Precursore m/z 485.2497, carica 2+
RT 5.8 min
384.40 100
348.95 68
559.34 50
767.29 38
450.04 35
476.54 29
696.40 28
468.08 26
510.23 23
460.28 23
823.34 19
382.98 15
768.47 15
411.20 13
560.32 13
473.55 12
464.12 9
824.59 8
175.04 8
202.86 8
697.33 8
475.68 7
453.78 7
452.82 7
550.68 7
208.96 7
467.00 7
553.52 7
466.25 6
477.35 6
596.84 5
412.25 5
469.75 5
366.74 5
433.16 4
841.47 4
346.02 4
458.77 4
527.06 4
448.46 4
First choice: AMAHVNAGAK
Est. probability: 99%
Mods: none; Formula: C40H68N14O12S; Monoisotopic mass: 968.4862 Da; Error: -1.4 ppm; Matched intensity: 73%; Bond coverage: 6 of 9
Fragment ions:
a2 175.04
y7++ 348.95
y8++ 384.40
b4 411.20
b4 isotope 412.25
y9++ 450.04
y5 460.28
parent-H2O++ 476.54
b5 510.23
y6 559.34
y6 isotope 560.32
y7 696.40
y7 isotope 697.33
y8 767.29
y8 isotope 768.47
b9 823.34

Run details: Derived from Eubacterium maltosivorans. Conditions of this sample: material: cells; time: late exponential phase. Peptides were produced with trypsin as the protease. Recorded with CID fragmentation (instrument: LTQ Orbitrap). The fragment scans are low resolution (about ±0.5 m/z).